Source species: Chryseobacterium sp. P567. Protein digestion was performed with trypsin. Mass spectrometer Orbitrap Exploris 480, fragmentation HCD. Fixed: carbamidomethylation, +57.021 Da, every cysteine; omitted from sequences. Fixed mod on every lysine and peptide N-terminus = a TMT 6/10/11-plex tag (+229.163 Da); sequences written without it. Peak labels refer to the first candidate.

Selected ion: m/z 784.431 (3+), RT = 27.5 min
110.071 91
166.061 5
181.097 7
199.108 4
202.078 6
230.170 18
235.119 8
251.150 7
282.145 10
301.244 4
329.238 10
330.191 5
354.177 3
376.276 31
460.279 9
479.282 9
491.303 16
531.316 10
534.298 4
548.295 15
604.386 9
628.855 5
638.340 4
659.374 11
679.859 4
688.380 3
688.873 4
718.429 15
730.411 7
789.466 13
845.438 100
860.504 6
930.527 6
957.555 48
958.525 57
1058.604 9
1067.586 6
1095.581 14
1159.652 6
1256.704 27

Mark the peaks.
376.276 (y1 +K); 491.303 (y2 +D); 604.386 (y3 +I); 718.429 (y4 +N); 789.466 (y5 +A); 860.504 (y6 +A); 957.555 (y7 +P); 479.282 (y7²⁺); 1058.604 (y8 +T); 1159.652 (y9 +T); 1256.704 (y10 +P); 628.855 (y10²⁺); 329.238 (b1 +V); 460.279 (b2 +M); 531.316 (b3 +A); 659.374 (b4 +Q); 730.411 (b5 +A); 845.438 (b6 +D); 958.525 (b7 +I); 1095.581 (b8 +H); 548.295 (b8²⁺); 688.380 (y11-H2O²⁺); 638.340 (b10-H2O²⁺); 301.244 (a1); 930.527 (a7); 1067.586 (a8); 181.097 (internal PT-H2O); 199.108 (internal PT); 235.119 (internal HP); 251.150 (internal IH); 354.177 (internal PAAN); 110.071 (immonium H); 230.170 (cleaved tag)

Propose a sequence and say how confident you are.
1. VMAQADIHPTTPAANIDK	0.99

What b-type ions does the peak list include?
b1, b2, b3, b4, b5, b6, b7 and b8.

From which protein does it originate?
TlpA family protein disulfide reductase (EU348_02095, A0A411DI17, Chryseobacterium indologenes), residues 285 to 302.